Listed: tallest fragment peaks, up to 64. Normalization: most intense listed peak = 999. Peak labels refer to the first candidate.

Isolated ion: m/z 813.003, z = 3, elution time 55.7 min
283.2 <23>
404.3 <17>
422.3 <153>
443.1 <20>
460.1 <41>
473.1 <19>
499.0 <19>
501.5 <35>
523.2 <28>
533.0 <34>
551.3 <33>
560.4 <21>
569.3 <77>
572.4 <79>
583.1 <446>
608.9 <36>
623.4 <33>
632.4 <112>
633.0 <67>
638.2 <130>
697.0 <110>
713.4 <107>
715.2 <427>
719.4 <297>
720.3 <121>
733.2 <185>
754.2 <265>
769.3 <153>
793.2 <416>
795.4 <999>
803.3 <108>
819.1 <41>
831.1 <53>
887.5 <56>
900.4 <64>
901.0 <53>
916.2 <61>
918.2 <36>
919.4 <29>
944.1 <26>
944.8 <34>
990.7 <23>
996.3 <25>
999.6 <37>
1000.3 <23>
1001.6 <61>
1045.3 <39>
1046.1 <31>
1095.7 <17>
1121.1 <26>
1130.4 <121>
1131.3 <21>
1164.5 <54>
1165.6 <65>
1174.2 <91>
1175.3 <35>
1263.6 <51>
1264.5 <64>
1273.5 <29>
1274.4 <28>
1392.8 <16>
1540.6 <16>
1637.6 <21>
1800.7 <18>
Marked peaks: 422.3 is y2 +Y[Phospho]C[Carbamidomethyl], 551.3 is y3 +E, 638.2 is y4 +S, 916.2 is y6 +DY, 1045.3 is y7 +E, 1174.2 is y8 +E, 1273.5 is y9 +V, 572.4 is b3 +[TMT6plex]-VGW, 719.4 is b4 +F, 887.5 is b6 +PA, 1001.6 is b7 +N, 1164.5 is b8 +Y, 583.1 is b8^2, 1263.6 is b9 +V, 632.4 is b9^2, 1392.8 is b10 +E, 697.0 is b10^2, 819.1 is b12^2 +ED, 900.4 is b13^2 +Y, 944.1 is b14^2 +S, 1130.4 is b16^2 +EY[Phospho], 623.4 is b9-H2O^2, 999.6 is b15-H2O^2, 1121.1 is b16-H2O^2, 720.3 is b4 iso1, 1046.1 is y7 iso1, 1175.3 is y8 iso1, 1274.4 is y9 iso1
Candidates, best first:
  [TMT6plex]-VGWFPANYVEEDYSEY[Phospho]C[Carbamidomethyl], probability 0.90
Mods: a TMT 6/10/11-plex tag on the N-terminus, phosphorylation on Y16 and carbamidomethylation on C17
Molecular formula: C106[13C]4H147N21[15N]O37PS
Calculated mass: 2435.9860 Da
Share of listed intensity explained: 40%
Cleavages seen: 13 of 16
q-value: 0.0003
Protein match: Proto-oncogene vav (VAV1, P15498)
Residues: 829-845
Taxon: Homo sapiens
Precursor neutral mass: 2435.987 Da

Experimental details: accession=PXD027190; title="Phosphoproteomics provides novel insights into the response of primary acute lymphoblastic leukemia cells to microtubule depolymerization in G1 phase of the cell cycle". Species of origin: Homo sapiens. Digestion enzyme: trypsin. The instrument in this experiment was Orbitrap Fusion Lumos. Fragment m/z values are accurate only to about 0.5.